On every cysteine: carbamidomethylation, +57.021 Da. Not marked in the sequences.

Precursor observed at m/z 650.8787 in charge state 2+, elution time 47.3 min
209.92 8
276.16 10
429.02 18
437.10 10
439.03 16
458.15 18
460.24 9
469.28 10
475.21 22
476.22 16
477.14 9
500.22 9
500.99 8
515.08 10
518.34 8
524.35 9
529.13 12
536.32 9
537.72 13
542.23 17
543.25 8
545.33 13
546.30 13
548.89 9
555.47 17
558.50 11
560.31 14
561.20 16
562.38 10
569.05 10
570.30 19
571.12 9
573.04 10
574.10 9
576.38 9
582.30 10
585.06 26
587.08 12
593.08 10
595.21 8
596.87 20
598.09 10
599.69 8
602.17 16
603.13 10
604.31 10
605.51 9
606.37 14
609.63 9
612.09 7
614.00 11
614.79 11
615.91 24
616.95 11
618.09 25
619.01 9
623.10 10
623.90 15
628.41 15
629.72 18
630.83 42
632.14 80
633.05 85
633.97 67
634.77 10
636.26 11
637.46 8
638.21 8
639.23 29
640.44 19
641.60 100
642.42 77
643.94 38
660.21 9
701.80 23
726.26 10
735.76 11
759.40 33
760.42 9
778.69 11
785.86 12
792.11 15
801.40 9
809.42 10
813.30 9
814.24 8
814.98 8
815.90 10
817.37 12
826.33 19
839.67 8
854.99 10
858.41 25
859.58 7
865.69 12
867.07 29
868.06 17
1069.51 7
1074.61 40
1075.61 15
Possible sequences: {"ILSEVVNASIQK": "near certain, 98%"}
Elemental formula: C57H101N15O19; Share of listed intensity explained: 20%; Cleavages seen: 6 of 11; Order not fixed by the main ion series: S3-E4, S9-K12
What each peak is:
- 641.60: parent-18^2
- 1074.61: y10
- 759.40: y7
- 858.41: y8
- 475.21: y4
- 826.33: b8
- 542.23: b5
- 1075.61: y10 iso1
- 546.30: y5
- 809.42: b8-17
- 524.35: b5-18
- 660.21: y6
- 760.42: y7 iso1
- 543.25: b5 iso1
- 859.58: y8 iso1

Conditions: Digestion enzyme: trypsin. Spectra were acquired by CID fragmentation. The fragment scans are low resolution (about ±0.5 m/z).